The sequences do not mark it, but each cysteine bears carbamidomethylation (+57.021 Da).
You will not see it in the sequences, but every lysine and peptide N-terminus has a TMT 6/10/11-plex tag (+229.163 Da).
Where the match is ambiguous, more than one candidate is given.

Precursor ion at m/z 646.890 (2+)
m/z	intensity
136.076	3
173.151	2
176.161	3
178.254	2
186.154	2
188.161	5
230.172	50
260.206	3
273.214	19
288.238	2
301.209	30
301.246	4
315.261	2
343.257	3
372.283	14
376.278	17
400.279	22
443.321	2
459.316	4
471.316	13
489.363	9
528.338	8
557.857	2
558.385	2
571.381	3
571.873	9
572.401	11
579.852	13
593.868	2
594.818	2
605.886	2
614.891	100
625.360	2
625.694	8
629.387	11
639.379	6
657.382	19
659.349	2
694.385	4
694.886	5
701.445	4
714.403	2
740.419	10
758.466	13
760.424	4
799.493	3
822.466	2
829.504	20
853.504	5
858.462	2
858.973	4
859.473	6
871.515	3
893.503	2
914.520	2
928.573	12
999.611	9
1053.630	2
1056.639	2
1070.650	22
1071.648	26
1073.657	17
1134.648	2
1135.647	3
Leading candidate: AVAGEM(ox)LK
Confidence in the match: high, 99%
Runners-up: none
Mods: oxidation on M6
Monoisotopic mass: 1291.7576 Da
Bonds covered: 7 of 7
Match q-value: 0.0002
Organism: Desulfitobacterium hafniense
Explained peaks: {"intact tag": 230.172, "a1": 273.214, "b1": 301.209, "a2": 372.283, "y1": 376.278, "b2": 400.279, "a3": 443.321, "b3": 471.316, "y2": 489.363, "b4": 528.338, "y3-CH4SO": 572.401, "parent-CH4SO²⁺": 614.891, "a5": 629.387, "b5": 657.382, "y4-CH4SO": 701.445, "b6-CH4SO": 740.419, "y5-CH4SO": 758.466, "y5": 822.466, "y6-CH4SO": 829.504, "b7-CH4SO": 853.504, "y6": 893.503, "y7-CH4SO": 928.573}

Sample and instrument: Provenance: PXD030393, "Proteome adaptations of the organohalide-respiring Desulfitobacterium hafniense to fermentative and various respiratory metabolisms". Species: Desulfitobacterium hafniense DCB-2. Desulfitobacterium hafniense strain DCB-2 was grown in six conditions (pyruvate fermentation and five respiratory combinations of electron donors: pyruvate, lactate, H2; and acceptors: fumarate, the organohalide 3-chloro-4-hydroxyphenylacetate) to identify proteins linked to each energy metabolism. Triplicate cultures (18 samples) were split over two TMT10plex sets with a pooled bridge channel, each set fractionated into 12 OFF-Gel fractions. The sample: strain: DCB-2; material: cells; extract: OFF-Gel peptide fraction; fraction: 07. Proteolytic enzyme: trypsin. The peptide ions were fragmented by HCD; the mass spectrometer was Orbitrap Fusion Lumos.